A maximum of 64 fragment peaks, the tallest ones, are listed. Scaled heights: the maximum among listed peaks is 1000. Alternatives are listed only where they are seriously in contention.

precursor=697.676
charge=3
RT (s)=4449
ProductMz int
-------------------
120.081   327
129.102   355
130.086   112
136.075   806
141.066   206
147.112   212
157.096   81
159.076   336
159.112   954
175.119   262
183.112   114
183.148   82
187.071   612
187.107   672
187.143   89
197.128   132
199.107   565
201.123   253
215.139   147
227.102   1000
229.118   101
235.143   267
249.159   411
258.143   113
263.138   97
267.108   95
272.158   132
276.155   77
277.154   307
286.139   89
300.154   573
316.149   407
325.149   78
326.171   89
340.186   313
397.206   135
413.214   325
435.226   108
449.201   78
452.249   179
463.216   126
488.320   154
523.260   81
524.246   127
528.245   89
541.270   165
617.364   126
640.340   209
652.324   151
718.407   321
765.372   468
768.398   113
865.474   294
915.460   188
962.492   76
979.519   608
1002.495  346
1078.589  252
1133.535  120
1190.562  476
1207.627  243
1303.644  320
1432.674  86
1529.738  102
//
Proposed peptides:
- GEIYVPELGMSFQVQHEK, 99%
Elemental formula: C94H143N23O29S; Matched intensity: 64%; Bonds covered: 16 of 17; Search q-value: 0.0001; Species: Mus musculus
Annotation: 227.102 internal-PE, 136.075 Y immonium, 187.071 b2, 300.154 b3, 199.107 internal-PE-CO, 1190.562 y10, 765.372 y13++, 249.159 internal-IY-CO, 129.102 y1-H2O, 1002.495 y8, 159.076 a2, 120.081 F immonium, 413.214 y3, 1303.644 y11, 340.186 internal-PEL, 277.154 internal-IY, 235.143 internal-YV-CO, 147.112 y1, 640.340 y5, 915.460 y7, 541.270 y4, 652.324 y11++, 397.206 internal-PELG, 197.128 internal-VP, 272.158 a3, 524.246 y4-NH3, 463.216 b4, 1133.535 y9, 258.143 y2-H2O, 768.398 y6, 130.086 y1-NH3, 1529.738 y13, 263.138 internal-YV, 267.108 internal-HE, 326.171 internal-VPE, 528.245 internal-PELGM, 1432.674 y12, 523.260 y4-H2O, 276.155 y2

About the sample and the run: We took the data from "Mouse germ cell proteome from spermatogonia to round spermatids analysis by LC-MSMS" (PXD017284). The sample analysed here came from Mus musculus. Recorded for this sample: material: male germ cells; fraction: fraction 3. The protease used was trypsin. Instrument = Q Exactive HF; fragmentation = HCD.